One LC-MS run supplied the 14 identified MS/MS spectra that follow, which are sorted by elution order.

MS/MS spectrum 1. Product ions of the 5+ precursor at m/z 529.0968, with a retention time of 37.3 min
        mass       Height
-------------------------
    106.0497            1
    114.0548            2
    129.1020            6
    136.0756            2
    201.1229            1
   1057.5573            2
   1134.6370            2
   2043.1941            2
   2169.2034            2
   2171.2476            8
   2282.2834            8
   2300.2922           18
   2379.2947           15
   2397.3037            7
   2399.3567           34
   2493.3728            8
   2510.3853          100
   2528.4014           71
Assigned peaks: b1 (114.0548) | imm. Y (136.0756) | y16 (2043.1941) | y17 (2171.2476) | y18-H2O (2282.2834) | y18 (2300.2922) | y19 (2399.3567) | y20 (2528.4014)
Top hit: [+42.0106]-AEVEQKKKRTFRKFTYRGVDL
Certainty: very likely
Mods: acetylation on the N-terminus
Bond coverage: 5 of 20
Measured neutral mass: 2640.448 Da
Residues whose order the peaks leave open: K6-L21

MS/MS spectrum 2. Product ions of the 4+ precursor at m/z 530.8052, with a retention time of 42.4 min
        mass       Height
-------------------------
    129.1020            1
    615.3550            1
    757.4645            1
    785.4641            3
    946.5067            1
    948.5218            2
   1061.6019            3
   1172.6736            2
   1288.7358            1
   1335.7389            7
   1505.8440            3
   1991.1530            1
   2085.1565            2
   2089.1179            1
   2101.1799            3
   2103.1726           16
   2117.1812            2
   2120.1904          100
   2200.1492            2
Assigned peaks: b5 (615.3550) | a7 (757.4645) | b7 (785.4641) | y7 (946.5067) | b8 (948.5218) | b9 (1061.6019) | y9 (1172.6736) | b11 (1288.7358) | y10 (1335.7389) | y12 (1505.8440) | prec (2120.1904)
Top hit: KRKSDGIYIINLKRTWE
Certainty: very likely
Mods: none
Bond coverage: 6 of 16
Measured neutral mass: 2119.192 Da
Residues whose order the peaks leave open: K1-D5, G6-I7, L12-E17

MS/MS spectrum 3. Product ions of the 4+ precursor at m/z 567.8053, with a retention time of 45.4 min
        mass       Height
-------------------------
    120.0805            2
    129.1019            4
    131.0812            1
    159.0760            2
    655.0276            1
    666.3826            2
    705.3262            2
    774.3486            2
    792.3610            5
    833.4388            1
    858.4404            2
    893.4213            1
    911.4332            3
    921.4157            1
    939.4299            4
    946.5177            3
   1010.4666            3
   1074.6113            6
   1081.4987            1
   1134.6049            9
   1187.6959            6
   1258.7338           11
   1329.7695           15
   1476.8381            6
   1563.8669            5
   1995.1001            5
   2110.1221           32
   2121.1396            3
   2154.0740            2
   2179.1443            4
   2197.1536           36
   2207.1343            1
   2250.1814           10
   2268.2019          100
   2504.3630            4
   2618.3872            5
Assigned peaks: imm. F (120.0805) | a2 (131.0812) | b2 (159.0760) | b7 (705.3262) | b8-H2O (774.3486) | b8 (792.3610) | y7 (833.4388) | a9 (911.4332) | b9-H2O (921.4157) | b9 (939.4299) | y8 (946.5177) | b10 (1010.4666) | y9 (1074.6113) | b11 (1081.4987) | prec 2+ (1134.6049) | y10 (1187.6959) | y11 (1258.7338) | y12 (1329.7695) | y13 (1476.8381) | y14 (1563.8669) | y18 (1995.1001) | y19 (2110.1221) | b20 (2121.1396) | y20-H2O (2179.1443) | y20 (2197.1536) | prec (2268.2019)
Top hit: ASDGRFASFAAIKINVKESKE
Certainty: near certain
Mods: none
Bond coverage: 12 of 20
Measured neutral mass: 2267.192 Da
Residues whose order the peaks leave open: G4-A7, N15-K20

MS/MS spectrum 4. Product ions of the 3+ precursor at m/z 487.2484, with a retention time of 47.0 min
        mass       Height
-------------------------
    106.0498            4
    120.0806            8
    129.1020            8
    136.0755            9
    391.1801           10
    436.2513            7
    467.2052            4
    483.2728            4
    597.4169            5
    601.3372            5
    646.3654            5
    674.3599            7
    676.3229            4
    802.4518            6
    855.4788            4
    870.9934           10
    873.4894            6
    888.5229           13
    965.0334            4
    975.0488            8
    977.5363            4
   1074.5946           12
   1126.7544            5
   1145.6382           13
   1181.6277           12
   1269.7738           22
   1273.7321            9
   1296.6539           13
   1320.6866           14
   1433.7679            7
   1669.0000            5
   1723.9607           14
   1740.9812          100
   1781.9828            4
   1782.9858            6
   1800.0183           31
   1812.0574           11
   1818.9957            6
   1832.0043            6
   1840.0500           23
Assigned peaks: imm. F (120.0806) | y1-H2O (129.1020) | imm. Y (136.0755) | y9 (977.5363) | y11 (1181.6277) | y12 (1296.6539)
Top hit: YDGFEGFAKGQIK
Certainty: very likely
Mods: none
Bond coverage: 3 of 12
Measured neutral mass: 1458.723 Da
Residues whose order the peaks leave open: G3-F4, E5-K13
Apparently also in the isolation window: IRKNILRFLDAERDVS, 4+, precursor 487.03. Ions: y1 (106.0498) | y6 (676.3229) | b10 (1269.7738) | y11 (1320.6866) | y12 (1433.7679) | b14 (1740.9812) | y15 (1832.0043) | b15 (1840.0500)

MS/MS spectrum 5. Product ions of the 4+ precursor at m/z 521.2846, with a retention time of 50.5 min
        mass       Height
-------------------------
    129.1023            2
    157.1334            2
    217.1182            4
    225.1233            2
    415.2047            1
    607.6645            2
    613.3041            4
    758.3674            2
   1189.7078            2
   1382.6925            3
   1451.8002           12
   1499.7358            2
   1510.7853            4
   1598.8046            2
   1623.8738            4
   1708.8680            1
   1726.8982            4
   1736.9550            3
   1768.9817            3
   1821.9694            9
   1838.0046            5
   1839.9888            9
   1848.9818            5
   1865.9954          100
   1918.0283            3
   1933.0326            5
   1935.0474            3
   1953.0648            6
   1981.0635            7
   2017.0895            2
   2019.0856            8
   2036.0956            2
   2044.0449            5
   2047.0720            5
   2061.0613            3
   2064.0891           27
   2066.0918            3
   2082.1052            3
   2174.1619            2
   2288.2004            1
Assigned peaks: y2 (217.1182) | b2-H2O (225.1233) | internal SRGN (415.2047) | y6-H2O (613.3041) | b10 (1189.7078) | b12 (1451.8002) | y13 (1499.7358) | y14 (1598.8046) | y15 (1726.8982) | y16-H2O (1821.9694) | a16 (1838.0046) | y16 (1839.9888) | b16-NH3 (1848.9818) | b16 (1865.9954) | y17-H2O (1935.0474) | y17 (1953.0648) | prec (2082.1052)
Top hit: [+42.0106]-SILKVHAREIFDSRGNPT
Certainty: very likely
Mods: acetylation on the N-terminus
Bond coverage: 8 of 17
Measured neutral mass: 2081.109 Da
Residues whose order the peaks leave open: H6-I10, F11-D12, S13-N16, P17-T18

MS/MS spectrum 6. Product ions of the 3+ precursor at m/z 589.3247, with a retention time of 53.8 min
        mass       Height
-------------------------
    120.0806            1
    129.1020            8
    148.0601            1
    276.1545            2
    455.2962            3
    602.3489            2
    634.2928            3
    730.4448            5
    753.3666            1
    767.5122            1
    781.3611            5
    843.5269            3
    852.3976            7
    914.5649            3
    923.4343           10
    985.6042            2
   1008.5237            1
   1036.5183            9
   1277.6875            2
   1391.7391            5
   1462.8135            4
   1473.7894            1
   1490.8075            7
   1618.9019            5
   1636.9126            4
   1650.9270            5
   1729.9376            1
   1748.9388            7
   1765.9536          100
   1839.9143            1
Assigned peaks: imm. F (120.0806) | y1 (148.0601) | y2 (276.1545) | internal KINV (455.2962) | y5 (602.3489) | b6 (634.2928) | y6 (730.4448) | a7 (753.3666) | b7 (781.3611) | y7 (843.5269) | b8 (852.3976) | y8 (914.5649) | b9 (923.4343) | y9 (985.6042) | a10 (1008.5237) | b10 (1036.5183) | b12 (1277.6875) | b13 (1391.7391) | a14 (1462.8135) | b14-NH3 (1473.7894) | b14 (1490.8075) | b15 (1618.9019) | y15 (1650.9270) | prec (1765.9536)
Top hit: DGRFASFAAIKINVKE
Certainty: near certain
Mods: none
Bond coverage: 11 of 15
Measured neutral mass: 1764.952 Da
Residues whose order the peaks leave open: G2-S6

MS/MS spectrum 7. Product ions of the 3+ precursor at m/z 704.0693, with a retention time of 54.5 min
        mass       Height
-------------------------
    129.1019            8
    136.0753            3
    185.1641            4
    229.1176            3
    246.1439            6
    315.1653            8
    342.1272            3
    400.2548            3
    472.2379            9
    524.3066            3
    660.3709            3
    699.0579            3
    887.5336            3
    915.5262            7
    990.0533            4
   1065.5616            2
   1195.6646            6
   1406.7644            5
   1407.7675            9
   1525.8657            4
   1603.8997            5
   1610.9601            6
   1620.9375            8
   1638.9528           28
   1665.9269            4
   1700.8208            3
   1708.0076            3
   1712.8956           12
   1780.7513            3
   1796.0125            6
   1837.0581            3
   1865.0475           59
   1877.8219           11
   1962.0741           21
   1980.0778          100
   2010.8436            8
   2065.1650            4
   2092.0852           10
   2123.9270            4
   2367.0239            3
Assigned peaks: imm. Y (136.0753) | y2-NH3 (229.1176) | y2 (246.1439) | b3 (315.1653) | y4 (472.2379) | a8 (887.5336) | b8 (915.5262) | b18 2+ (990.0533) | y11 (1195.6646) | b14 (1525.8657) | a15 (1610.9601) | b15-H2O (1620.9375) | b15 (1638.9528) | y16 (1796.0125) | a17 (1837.0581) | b17 (1865.0475) | b18-NH3 (1962.0741)
Top hit: KADPLKVYPQLKGSLPENL
Certainty: very likely
Mods: none
Bond coverage: 6 of 18
Measured neutral mass: 2109.186 Da
Residues whose order the peaks leave open: K1-D3, P4-Y8, P9-S14, P16-E17

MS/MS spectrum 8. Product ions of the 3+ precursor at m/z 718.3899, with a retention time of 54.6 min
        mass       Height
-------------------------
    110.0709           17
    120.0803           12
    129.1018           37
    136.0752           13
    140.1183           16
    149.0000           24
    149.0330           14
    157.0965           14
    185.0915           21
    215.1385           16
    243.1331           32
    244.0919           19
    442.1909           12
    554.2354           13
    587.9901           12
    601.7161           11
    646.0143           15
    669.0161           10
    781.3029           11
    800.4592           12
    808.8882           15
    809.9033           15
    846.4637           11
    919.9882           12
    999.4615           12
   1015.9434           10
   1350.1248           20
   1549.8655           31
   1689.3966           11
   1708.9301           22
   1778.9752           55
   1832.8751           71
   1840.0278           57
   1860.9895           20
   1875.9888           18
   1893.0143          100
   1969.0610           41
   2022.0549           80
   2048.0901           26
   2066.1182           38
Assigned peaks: a2 (157.0965) | b2 (185.0915) | internal LT (215.1385) | y2-H2O (243.1331) | internal NE (244.0919) | b5 (442.1909) | b15 (1549.8655) | b17 (1778.9752) | y17 (1840.0278) | b18-NH3 (1875.9888) | b18 (1893.0143) | y18 (1969.0610) | b19 (2022.0549) | y19-H2O (2048.0901) | y19 (2066.1182)
Top hit: SPEGAGGLLRKQELLTQNEL
Certainty: very likely
Mods: none
Bond coverage: 8 of 19
Measured neutral mass: 2152.148 Da
Residues whose order the peaks leave open: G4-A5, G6-L15, T16-Q17

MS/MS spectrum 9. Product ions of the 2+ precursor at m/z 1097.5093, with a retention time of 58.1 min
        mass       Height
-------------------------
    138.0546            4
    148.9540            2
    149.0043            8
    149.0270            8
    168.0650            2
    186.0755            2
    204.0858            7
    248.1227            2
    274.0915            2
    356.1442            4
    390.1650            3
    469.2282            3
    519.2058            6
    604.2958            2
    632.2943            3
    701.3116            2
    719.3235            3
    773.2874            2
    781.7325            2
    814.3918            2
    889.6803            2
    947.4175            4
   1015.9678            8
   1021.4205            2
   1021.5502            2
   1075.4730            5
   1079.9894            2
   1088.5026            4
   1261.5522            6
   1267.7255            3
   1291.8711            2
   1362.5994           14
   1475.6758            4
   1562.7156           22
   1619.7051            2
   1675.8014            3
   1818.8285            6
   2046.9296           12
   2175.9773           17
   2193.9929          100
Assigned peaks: y2 (248.1227) | internal PEE (356.1442) | b3 (390.1650) | internal PEEI (469.2282) | b4 (519.2058) | a5 (604.2958) | b5 (632.2943) | b6-H2O (701.3116) | b6 (719.3235) | b7-H2O (814.3918) | y8 (947.4175) | y17 2+ (1015.9678) | y9 (1075.4730) | prec-H2O 2+ (1088.5026) | y10 (1261.5522) | y11 (1362.5994) | y12 (1475.6758) | y13 (1562.7156) | y14 (1675.8014) | b15 (1818.8285) | prec (2193.9929)
Top hit: YPEEISLTWQRNGEDQTQ
Certainty: near certain
Mods: none
Bond coverage: 11 of 17
Measured neutral mass: 2193.004 Da
Residues whose order the peaks leave open: P2-E3, R11-D15, T17-Q18

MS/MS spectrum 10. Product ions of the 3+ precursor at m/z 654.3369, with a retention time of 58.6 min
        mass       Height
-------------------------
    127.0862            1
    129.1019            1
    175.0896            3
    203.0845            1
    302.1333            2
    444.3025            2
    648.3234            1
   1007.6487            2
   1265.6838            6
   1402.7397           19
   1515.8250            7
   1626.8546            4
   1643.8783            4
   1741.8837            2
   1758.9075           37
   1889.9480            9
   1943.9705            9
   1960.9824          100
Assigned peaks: a2 (175.0896) | b2 (203.0845) | y3 (444.3025) | prec-H2O 3+ (648.3234) | y10 (1265.6838) | y11 (1402.7397) | y12 (1515.8250) | y13-NH3 (1626.8546) | y13 (1643.8783) | y14-NH3 (1741.8837) | y14 (1758.9075) | y15 (1889.9480) | prec (1960.9824)
Top hit: AMDQLHYVTELTDRIR
Certainty: very likely
Mods: none
Bond coverage: 7 of 15
Measured neutral mass: 1959.989 Da
Residues whose order the peaks leave open: Y7-D13, R14-R16

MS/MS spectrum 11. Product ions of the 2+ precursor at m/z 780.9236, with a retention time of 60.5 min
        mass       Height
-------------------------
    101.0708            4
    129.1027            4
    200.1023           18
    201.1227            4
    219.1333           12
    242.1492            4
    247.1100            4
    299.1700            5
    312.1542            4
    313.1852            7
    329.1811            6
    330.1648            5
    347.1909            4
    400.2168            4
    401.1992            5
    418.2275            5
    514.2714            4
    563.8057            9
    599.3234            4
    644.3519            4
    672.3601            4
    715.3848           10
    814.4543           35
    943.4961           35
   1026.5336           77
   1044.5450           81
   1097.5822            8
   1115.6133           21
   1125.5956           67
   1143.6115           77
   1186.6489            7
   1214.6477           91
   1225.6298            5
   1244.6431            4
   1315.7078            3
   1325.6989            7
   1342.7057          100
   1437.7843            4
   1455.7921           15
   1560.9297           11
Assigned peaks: imm. Q (101.0708) | internal AQ (200.1023) | y2-H2O (201.1227) | y2 (219.1333) | internal QI (242.1492) | internal VAQ (299.1700) | internal AQI (313.1852) | y3-H2O (329.1811) | y3-NH3 (330.1648) | y3 (347.1909) | y4-H2O (400.2168) | y4-NH3 (401.1992) | y4 (418.2275) | b5 (644.3519) | b6 (715.3848) | b7 (814.4543) | b8 (943.4961) | b9-H2O (1026.5336) | b9 (1044.5450) | a10 (1115.6133) | b10-H2O (1125.5956) | b10 (1143.6115) | a11 (1186.6489) | b11 (1214.6477) | b12 (1342.7057) | b13-H2O (1437.7843) | b13 (1455.7921)
Top hit: LRSWTAVETVAQIS
Certainty: near certain
Mods: none
Bond coverage: 9 of 13
Measured neutral mass: 1559.833 Da
Residues whose order the peaks leave open: L1-T5

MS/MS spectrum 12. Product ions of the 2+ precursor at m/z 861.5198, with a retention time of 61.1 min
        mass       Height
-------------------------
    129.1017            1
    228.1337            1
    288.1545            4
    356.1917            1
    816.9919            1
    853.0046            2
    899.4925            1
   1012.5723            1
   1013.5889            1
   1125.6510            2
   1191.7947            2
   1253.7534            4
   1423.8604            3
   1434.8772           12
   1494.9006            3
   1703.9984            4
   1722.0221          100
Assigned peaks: b2 (228.1337) | y3 (288.1545) | b4 (356.1917) | b15 2+ (816.9919) | prec-NH3 2+ (853.0046) | y8 (899.4925) | y9 (1012.5723) | y10 (1125.6510) | b11 (1191.7947) | y11 (1253.7534) | y13 (1423.8604) | b13 (1434.8772) | y14 (1494.9006) | prec (1722.0221)
Top hit: NLAGLKILRVINEPTA
Certainty: near certain
Mods: none
Bond coverage: 10 of 15
Measured neutral mass: 1721.025 Da
Residues whose order the peaks leave open: N1-L2, R9-I11, N12-E13, P14-T15

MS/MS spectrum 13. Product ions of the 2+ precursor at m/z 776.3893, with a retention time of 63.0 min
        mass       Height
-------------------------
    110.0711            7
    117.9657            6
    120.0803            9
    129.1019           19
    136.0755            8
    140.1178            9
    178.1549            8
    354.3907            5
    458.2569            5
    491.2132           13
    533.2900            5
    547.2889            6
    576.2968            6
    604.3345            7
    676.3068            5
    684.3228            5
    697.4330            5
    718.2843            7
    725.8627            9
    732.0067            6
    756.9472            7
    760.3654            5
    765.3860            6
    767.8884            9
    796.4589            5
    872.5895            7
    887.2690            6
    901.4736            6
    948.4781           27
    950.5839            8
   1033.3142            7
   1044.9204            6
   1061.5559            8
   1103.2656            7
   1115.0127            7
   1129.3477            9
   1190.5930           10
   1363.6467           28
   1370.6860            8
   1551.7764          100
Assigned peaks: imm. Y (136.0755) | internal KTDL (458.2569) | b4 (491.2132) | y5 (533.2900) | y6 (604.3345) | y13 2+ (725.8627) | y9 (948.4781) | y10 (1061.5559) | y11 (1190.5930) | b12 (1363.6467)
Top hit: TPYEISAWAKTDLG
Certainty: near certain
Mods: none
Bond coverage: 7 of 13
Measured neutral mass: 1550.764 Da
Residues whose order the peaks leave open: P2-Y3, S6-W8, K10-D12, L13-G14

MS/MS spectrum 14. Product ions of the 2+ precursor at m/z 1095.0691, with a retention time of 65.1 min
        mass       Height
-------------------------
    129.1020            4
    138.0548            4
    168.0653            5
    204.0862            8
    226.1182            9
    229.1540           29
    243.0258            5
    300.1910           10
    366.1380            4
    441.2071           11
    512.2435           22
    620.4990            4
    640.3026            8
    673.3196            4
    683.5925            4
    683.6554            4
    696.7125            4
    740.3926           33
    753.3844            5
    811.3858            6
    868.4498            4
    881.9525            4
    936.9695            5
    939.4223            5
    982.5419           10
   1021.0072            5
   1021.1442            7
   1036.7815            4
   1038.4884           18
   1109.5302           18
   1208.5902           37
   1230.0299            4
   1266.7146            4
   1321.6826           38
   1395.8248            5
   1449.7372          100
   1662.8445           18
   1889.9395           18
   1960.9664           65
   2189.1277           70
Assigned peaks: internal PQ (226.1182) | y2 (229.1540) | y3 (300.1910) | internal PQSQ (441.2071) | internal PQSQA (512.2435) | b5 (673.3196) | y7 (740.3926) | y9 (868.4498) | b7 (939.4223) | b19-NH3 2+ (1021.0072) | b8 (1038.4884) | b9 (1109.5302) | b10 (1208.5902) | b11 (1321.6826) | b13 (1449.7372) | b17 (1889.9395) | b18 (1960.9664) | prec (2189.1277)
Top hit: [+42.0106]-MIKEEHEVAVLGAPQSQAPL
Certainty: very likely
Mods: acetylation on the N-terminus
Bond coverage: 9 of 19
Measured neutral mass: 2188.124 Da
Residues whose order the peaks leave open: M1-E5, H6-E7, G12-A13, P14-Q17, P19-L20

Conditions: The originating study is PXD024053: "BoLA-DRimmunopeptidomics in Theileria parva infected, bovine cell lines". The sample was obtained from Bos taurus. The peptides were analyzed without enzymatic digestion.